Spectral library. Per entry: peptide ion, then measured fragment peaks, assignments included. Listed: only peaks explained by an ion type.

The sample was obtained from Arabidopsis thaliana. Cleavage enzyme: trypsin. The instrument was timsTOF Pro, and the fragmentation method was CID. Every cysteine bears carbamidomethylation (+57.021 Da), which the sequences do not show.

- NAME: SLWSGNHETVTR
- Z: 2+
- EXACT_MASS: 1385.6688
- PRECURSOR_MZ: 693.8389
#peak_mz,norm. int. %,assignment
371.703,2.25,y6^2
375.240,2.08,y3
387.206,3.38,b3
448.721,2.40,y8-NH3^2
500.753,2.96,y9^2
605.336,9.06,y5
641.812,2.13,y11-NH3^2
650.329,9.79,y11^2
742.393,7.19,y6
913.462,21.74,y8
982.476,4.96,y9-H2O
1000.496,20.48,y9
1186.581,28.69,y10
1386.696,100.00,prec
Conf.: 99%